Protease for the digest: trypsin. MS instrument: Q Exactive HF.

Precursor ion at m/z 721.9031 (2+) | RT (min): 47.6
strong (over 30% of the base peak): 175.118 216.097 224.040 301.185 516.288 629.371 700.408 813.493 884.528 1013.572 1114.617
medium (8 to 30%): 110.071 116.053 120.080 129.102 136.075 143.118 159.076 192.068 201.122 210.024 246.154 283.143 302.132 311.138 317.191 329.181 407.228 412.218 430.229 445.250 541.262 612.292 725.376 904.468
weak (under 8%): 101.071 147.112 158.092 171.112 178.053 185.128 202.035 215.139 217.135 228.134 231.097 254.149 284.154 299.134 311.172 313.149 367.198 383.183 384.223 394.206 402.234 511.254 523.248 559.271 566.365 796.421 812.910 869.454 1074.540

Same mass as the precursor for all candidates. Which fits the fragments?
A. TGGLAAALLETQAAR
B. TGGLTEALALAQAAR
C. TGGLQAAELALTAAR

Candidate B, TGGLTEALALAQAAR. Totals of matched b and y ions: 8 for A, 16 for B and 7 for C.

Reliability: 99%
Fragment ions:
m/z 175.118: y(1)
m/z 246.154: y(2)
m/z 317.191: y(3)
m/z 445.250: y(4)
m/z 516.288: y(5)
m/z 629.371: y(6)
m/z 700.408: y(7)
m/z 813.493: y(8)
m/z 884.528: y(9)
m/z 1013.572: y(10)
m/z 1114.617: y(11)
m/z 159.076: b(2)
m/z 216.097: b(3)
m/z 329.181: b(4)
m/z 430.229: b(5)
m/z 559.271: b(6)
m/z 158.092: y(1)-NH3
m/z 311.172: b(4)-H2O
m/z 412.218: b(5)-H2O
m/z 541.262: b(6)-H2O
m/z 612.292: b(7)-H2O
m/z 725.376: b(8)-H2O
m/z 796.421: b(9)-H2O
m/z 301.185: a(4)
m/z 402.234: a(5)
m/z 143.118: int(GL-CO)
m/z 171.112: int(GL)
m/z 185.128: int(AL)
m/z 215.139: int(LT)
m/z 228.134: int(GGL)
m/z 231.097: int(TE)
m/z 302.132: int(TEA)
m/z 384.223: int(ALAQ)
m/z 101.071: imm. Q